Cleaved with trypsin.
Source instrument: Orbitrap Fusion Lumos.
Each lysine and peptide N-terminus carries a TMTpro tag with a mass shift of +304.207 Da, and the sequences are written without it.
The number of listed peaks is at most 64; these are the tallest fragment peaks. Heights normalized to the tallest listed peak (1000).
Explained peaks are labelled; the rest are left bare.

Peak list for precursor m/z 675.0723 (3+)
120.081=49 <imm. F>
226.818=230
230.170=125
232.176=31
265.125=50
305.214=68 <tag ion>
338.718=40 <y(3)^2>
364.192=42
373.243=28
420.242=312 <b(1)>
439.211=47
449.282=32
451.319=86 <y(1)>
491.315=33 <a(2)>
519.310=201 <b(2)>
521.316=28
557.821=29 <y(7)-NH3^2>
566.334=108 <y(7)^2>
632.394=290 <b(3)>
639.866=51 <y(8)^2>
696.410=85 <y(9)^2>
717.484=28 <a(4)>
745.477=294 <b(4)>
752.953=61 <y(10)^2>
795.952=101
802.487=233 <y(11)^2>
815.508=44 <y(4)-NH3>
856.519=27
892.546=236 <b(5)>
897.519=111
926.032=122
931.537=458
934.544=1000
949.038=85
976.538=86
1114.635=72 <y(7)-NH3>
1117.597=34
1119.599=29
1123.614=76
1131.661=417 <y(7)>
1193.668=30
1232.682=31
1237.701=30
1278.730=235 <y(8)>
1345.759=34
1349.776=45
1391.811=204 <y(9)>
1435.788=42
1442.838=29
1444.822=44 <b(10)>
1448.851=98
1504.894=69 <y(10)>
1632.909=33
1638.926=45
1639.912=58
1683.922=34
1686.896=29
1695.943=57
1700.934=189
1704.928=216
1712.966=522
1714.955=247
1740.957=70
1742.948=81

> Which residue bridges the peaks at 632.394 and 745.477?
Observed difference: 113.083. Matching residue: leucine or isoleucine (L/I). Residue mass: 113.084.

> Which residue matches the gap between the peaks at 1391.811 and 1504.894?
They sit 113.083 apart, and that matches leucine or isoleucine (L/I) (residue mass 113.084).

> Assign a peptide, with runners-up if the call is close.
DVILFPAMRPQK (prob. 0.99)

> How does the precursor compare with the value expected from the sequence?
Theoretical m/z = 675.0721, thus error = +0.3 ppm.